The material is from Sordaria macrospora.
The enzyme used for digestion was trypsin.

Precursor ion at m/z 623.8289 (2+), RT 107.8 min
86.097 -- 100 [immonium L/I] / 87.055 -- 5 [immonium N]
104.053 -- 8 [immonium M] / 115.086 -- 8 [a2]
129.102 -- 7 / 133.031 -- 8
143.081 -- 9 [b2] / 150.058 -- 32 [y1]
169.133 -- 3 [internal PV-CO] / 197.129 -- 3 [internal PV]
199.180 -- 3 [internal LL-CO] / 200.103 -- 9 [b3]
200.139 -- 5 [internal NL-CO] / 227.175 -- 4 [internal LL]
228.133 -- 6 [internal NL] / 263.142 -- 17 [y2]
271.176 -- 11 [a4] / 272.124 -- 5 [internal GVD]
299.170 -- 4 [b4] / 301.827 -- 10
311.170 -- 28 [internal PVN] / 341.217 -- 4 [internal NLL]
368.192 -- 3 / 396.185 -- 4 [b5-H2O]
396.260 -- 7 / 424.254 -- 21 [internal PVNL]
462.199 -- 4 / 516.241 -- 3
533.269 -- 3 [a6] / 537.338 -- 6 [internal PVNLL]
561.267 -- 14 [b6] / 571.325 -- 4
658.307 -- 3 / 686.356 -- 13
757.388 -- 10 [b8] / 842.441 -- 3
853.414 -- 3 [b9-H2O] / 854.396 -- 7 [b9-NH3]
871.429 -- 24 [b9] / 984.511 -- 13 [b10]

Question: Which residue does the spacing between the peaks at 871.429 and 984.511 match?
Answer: The spacing of 113.082 matches leucine or isoleucine (L/I), whose residue mass is 113.084.

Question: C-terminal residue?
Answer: It is methionine (M).

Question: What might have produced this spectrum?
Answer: AAGVDFPVNLLM [secure, 99%]

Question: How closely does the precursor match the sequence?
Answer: Theoretical m/z = 623.8286, thus error = +0.4 ppm.

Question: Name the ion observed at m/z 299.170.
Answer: The m/z 299.170 peak is b4, meaning the first 4 residues (AAGV), charge 1+.